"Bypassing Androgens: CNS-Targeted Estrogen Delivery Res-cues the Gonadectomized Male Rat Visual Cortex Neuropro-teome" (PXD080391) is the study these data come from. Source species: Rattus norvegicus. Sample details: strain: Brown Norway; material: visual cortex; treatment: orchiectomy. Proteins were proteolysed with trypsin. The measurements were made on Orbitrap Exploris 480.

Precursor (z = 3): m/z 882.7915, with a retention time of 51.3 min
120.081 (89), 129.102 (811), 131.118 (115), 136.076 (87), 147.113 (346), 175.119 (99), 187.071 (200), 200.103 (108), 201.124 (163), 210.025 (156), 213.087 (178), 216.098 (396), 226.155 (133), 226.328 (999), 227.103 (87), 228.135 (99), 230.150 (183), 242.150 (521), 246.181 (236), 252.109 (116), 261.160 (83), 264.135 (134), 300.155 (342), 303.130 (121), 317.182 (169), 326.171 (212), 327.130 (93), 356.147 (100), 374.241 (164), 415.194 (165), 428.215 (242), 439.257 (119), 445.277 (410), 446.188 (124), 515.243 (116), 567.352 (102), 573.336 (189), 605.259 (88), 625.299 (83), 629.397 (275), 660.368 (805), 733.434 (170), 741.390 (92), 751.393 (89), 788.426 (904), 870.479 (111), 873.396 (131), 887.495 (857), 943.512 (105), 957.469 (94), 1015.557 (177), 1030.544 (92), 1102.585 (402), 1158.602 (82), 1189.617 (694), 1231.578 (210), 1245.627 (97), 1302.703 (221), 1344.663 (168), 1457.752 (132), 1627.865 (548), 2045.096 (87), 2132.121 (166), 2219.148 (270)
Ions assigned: y1+ (147.11) | y2+ (246.18) | y3+ (374.24) | y4+ (445.28) | y5+ (573.34) | y6+ (660.37) | y7+ (788.43) | y8+ (887.50) | y9+ (1015.56) | y10+ (1102.59) | y11+ (1189.62) | y12+ (1302.70) | y15+ (1627.87) | y19+ (2045.10) | y20+ (2132.12) | y21+ (2219.15) | b2+ (187.07) | b3+ (300.16) | b4+ (428.22) | b5+ (515.24) | b12+ (1231.58) | b13+ (1344.66) | b14+ (1457.75) | y1-H2O+ (129.10) | b9-H2O+ (873.40) | int(QA) (200.10) | int(LS) (201.12) | int(PD) (213.09) | int(QS) (216.10) | int(KP) (226.16) | int(QV) (228.14) | int(TK) (230.15) | int(IQ) (242.15) | int(QSS) (303.13) | int(PDI) (326.17) | int(QSQA) (415.19) | int(PDIL) (439.26)
Suggested sequence: ADIQSSSTTKPDILSSQVQSQAQVK, very strong, 99%
Monoisotopic mass: 2645.3508 Da; Matched intensity: 74%; Cleavages seen: 19 of 24; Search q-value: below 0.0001; Protein: Protein piccolo (Pclo, Q9JKS6); Protein's organism: Rattus norvegicus; Measured neutral mass: 2645.353 Da